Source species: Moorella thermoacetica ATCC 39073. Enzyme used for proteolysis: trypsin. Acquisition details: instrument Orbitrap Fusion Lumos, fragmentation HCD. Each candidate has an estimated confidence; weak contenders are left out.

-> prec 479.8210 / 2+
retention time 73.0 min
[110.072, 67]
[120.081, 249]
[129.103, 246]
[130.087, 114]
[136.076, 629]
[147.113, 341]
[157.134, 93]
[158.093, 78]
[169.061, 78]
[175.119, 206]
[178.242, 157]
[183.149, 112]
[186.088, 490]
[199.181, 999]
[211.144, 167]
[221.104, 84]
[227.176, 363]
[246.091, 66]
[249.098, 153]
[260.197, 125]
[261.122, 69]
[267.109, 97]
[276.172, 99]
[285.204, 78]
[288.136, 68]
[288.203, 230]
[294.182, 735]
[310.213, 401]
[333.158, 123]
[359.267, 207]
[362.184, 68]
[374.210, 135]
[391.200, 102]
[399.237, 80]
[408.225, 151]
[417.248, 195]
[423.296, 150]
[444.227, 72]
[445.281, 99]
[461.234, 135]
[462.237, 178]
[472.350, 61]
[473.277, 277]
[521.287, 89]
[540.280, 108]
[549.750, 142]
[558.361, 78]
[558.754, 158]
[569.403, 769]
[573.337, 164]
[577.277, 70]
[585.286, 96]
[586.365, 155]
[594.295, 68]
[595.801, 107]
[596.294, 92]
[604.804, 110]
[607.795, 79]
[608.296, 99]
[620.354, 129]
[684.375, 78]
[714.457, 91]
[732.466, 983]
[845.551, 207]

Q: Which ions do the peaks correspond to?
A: 147.113 -> y(1) +K | 260.197 -> y(2) +I | 359.267 -> y(3) +V | 472.350 -> y(4) +I | 569.403 -> y(5) +P | 285.204 -> y(5)^2 | 732.466 -> y(6) +Y | 845.551 -> y(7) +L | 227.176 -> b(2) +LL | 129.103 -> y(1)-H2O | 130.087 -> y(1)-NH3 | 199.181 -> a(2) | 310.213 -> int(PIV) | 374.210 -> int(LYP) | 423.296 -> int(PIVI) | 473.277 -> int(YPIV) | 136.076 -> imm Y

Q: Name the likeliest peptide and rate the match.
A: LLYPIVIK
Confidence: 99%